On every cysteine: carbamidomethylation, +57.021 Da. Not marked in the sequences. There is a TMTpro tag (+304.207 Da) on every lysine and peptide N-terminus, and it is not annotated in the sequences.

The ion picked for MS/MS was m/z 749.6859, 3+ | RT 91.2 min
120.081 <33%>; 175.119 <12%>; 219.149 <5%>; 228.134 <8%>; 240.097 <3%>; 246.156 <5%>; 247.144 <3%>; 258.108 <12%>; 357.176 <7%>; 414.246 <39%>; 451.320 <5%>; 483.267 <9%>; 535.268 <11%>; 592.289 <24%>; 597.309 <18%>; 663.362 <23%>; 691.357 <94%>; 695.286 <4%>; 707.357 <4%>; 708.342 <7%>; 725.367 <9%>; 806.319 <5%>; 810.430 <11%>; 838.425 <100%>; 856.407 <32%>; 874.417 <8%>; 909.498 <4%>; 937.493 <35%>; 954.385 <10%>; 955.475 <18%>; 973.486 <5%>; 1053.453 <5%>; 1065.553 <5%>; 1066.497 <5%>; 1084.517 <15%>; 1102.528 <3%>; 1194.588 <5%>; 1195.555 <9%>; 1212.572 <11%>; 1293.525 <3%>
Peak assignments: {"imm F": 120.081, "y1": 175.119, "internal-VF-CO": 219.149, "internal-VQ": 228.134, "internal-QE-H2O": 240.097, "y2": 246.156, "internal-VF": 247.144, "internal-QE": 258.108, "internal-VQE": 357.176, "y4": 414.246, "y5-H3PO4": 483.267, "b2": 535.268, "b3": 592.289, "y6-H3PO4": 597.309, "a4": 663.362, "b4": 691.357, "y6": 695.286, "y7-H3PO4": 725.367, "y7-NH3": 806.319, "a5": 810.430, "b5": 838.425, "y8-H3PO4": 856.407, "a6": 909.498, "b6": 937.493, "y8": 954.385, "y9-H3PO4": 955.475, "y9": 1053.453, "b7": 1065.553, "y10-H3PO4": 1084.517, "b8": 1194.588, "y11-H3PO4": 1212.572, "y11-NH3": 1293.525}
Peptide: DDGVFVQEVMQNS[+79.9663]PAAR (confidence 99%)
Bond coverage: 12 of 16
From protein: AHNAK nucleoprotein (Ahnak, E9Q616)
Residues: 30-46
Observed mass: 2246.036 Da
Order not fixed by the main ion series: D1-D2, M10-Q11, N12-S13, P14-A15

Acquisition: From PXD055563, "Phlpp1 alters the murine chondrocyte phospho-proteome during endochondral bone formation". Biological source: Mus musculus. Experimental condition: material: chondrocytes; extract: phosphopeptide enriched (Fe-NTA); fraction: 10. Proteolysis: trypsin. Measured on Orbitrap Fusion Lumos.